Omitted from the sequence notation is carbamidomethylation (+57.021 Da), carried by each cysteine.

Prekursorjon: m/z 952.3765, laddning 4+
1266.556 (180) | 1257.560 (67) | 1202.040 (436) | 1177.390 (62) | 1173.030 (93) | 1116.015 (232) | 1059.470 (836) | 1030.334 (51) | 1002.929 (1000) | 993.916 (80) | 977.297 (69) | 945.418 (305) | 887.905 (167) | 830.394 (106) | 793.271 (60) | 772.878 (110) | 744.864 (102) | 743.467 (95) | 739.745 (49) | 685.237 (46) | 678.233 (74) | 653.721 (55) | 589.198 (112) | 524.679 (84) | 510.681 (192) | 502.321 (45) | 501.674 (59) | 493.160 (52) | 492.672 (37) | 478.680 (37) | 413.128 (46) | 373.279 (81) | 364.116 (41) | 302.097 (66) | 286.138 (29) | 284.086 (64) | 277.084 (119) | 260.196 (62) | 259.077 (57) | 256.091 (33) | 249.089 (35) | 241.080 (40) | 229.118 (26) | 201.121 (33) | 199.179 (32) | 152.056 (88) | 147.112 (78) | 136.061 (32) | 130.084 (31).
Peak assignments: 147.112 is y1; 260.196 is y2; 373.279 is y3; 502.321 is y4; 743.467 is y6; 772.878 is y13++; 830.394 is y14++; 887.905 is y15++; 945.418 is y16++; 1002.929 is y17++; 1059.470 is y18++; 1116.015 is y19++; 1202.040 is y21++; 1266.556 is y22++; 277.084 is b2; 364.116 is b3; 493.160 is b4; 678.233 is b7; 793.271 is b8; 130.084 is y1-NH3; 1257.560 is y22-H2O++; 259.077 is b2-H2O; 1177.390 is b12-H3PO4; 249.089 is a2; 201.121 is internal DL-CO; 229.118 is internal DL; 286.138 is internal GDL; 302.097 is internal ADD
Candidates:
  M[Oxidation]ESEGGADDS[Phospho]AEEGDLLDDDDNEDRGDDQLELIK (prob. 0.99)
Modified residues: oxidation on M1 and phosphorylation on S10
Chemical formula: C146H229N40O75PS
Monoisotopic mass: 3805.4793 Da
Explained intensity: 76%
Bonds covered: 19 of 33
From protein: Heterogeneous nuclear ribonucleoproteins C1/C2 (HNRNPC, P07910)
Protein positions: 251-284
Species: Homo sapiens

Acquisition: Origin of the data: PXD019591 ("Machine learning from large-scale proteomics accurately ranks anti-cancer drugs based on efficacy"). The sample under study is from Homo sapiens. Experimental condition: material: cancer cell line. For digestion, trypsin was used. Mass spectrometer used: Q Exactive Plus.